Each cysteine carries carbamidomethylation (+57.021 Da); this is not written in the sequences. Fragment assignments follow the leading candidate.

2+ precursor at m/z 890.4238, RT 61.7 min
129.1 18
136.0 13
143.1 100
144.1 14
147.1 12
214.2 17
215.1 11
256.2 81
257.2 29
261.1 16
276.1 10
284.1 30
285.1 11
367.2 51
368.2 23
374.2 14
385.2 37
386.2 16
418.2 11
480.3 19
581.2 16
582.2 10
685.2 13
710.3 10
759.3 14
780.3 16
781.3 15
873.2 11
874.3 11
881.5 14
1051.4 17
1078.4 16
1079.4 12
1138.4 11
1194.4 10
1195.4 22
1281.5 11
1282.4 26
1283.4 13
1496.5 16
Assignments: 129.1 = y1-H2O+, 147.1 = y1+, 214.2 = a2+, 261.1 = y2+, 374.2 = y3+ or a3+, 385.2 = b3-NH3+, 685.2 = b6-NH3+, 759.3 = y7+ or b7+, 881.5 = precursor-H2O++, 1078.4 = y10+, 1079.4 = y10+ isotope
Candidate: QLCDNAGFDATNVLNK
Reliability: fairly confident
Next best: -
Calculated mass: 1778.8257 Da | Precursor mass error: +4.1 ppm | Protein: CCT-eta (A0A913X485) | Protein positions: 298-313 | Protein's organism: Exaiptasia diaphana

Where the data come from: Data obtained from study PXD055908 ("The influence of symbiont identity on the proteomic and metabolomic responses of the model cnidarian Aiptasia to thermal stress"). The sample was obtained from Exaiptasia diaphana. Sample details: material: host tissue fraction (symbionts removed). enzyme=trypsin. Acquisition: HCD on Orbitrap Fusion Lumos. Fragment m/z values are accurate only to about 0.5.